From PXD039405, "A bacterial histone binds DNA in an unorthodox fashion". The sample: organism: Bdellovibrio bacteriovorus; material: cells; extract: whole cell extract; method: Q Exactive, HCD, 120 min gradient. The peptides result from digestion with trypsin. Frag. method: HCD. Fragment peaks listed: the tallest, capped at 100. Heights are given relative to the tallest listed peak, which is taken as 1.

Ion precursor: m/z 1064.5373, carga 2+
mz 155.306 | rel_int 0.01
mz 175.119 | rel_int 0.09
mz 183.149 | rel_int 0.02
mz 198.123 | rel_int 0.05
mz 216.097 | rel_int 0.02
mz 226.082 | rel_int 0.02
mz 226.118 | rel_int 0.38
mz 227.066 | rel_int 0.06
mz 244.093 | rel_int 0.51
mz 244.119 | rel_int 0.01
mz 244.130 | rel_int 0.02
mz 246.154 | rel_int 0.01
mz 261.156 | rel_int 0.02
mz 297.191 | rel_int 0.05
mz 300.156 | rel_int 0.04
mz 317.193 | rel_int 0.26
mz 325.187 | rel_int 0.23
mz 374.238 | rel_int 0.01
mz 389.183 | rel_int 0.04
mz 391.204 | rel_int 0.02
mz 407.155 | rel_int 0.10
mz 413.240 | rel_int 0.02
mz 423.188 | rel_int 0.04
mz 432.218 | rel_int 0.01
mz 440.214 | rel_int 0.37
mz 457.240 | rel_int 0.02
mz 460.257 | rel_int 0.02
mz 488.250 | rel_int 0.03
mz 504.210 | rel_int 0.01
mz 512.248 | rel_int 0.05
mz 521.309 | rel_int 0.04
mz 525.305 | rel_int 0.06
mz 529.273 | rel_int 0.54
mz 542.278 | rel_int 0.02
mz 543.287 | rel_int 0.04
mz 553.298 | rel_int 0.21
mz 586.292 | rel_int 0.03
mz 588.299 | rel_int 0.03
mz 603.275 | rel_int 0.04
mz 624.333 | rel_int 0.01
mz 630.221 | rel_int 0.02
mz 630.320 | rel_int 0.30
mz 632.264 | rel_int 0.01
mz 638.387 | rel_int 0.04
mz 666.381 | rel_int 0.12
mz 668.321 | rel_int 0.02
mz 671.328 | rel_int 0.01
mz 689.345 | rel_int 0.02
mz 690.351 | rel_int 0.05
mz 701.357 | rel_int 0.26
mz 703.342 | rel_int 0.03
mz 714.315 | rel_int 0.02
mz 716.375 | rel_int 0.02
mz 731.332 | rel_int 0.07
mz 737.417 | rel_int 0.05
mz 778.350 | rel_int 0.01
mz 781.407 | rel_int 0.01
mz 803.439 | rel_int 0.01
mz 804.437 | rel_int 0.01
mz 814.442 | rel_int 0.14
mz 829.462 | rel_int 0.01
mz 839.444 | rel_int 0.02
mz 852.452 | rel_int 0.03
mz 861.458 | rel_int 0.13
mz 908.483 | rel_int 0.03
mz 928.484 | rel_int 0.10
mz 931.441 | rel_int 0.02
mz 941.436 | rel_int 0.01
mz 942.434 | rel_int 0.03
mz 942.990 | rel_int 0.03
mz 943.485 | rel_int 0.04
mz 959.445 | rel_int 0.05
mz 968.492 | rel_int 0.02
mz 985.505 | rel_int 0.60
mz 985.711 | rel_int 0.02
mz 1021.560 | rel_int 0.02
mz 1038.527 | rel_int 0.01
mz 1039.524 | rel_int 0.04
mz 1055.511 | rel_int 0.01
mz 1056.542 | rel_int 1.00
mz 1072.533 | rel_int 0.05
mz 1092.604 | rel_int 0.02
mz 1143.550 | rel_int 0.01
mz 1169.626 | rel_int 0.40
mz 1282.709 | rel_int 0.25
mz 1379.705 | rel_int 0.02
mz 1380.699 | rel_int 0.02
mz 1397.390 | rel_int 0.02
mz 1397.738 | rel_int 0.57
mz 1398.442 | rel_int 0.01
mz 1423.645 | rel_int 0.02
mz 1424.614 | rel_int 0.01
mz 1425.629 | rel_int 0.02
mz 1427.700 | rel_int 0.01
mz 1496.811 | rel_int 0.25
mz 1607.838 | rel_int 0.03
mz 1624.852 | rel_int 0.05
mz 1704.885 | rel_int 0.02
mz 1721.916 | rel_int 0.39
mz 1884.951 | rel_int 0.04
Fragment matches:
175.119 y1
198.123 PQ-CO internal
216.097 a2
226.082 b2-H2O
226.118 PQ internal
227.066 b2-NH3
244.093 b2
246.154 y2
317.193 y3
325.187 PQV internal
389.183 QYP internal
407.155 b3
413.240 DLIA internal
432.218 y4
440.214 PQVD internal
488.250 YPQV internal
504.210 b4
512.248 y5-NH3
529.273 y5
553.298 PQVDL internal
630.320 y6
632.264 b5
666.381 PQVDLI internal
701.357 y7
703.342 a6
714.315 b6-NH3
731.332 b6
814.442 y8
852.452 y17-H2O++
861.458 y17++
928.484 y9
941.436 b8-H2O
942.434 b8-NH3
942.990 y18++
943.485 y18++ isotope
959.445 b8
968.492 y10-NH3
985.505 y10
1038.527 y11-H2O
1039.524 y11-NH3
1056.542 y11
1072.533 b9
1143.550 b10
1169.626 y12
1282.709 y13
1379.705 y14-H2O
1380.699 y14-NH3
1397.738 y14
1427.700 b13
1496.811 y15
1607.838 y16-NH3
1624.852 y16
1704.885 y17-NH3
1721.916 y17
1884.951 y18
Possible peptides: {"DQYPQVDLIAGNLATPDAAR": 0.99}
PTMs: none
Theoretical neutral mass: 2127.0596 Da
Mass error: +0.2 ppm
Explained intensity: 88%
Cleavages seen: 18 of 19
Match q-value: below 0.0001
Taxon: Bdellovibrio bacteriovorus
Precursor neutral mass: 2127.060 Da
Order not fixed by the main ion series: D1-Q2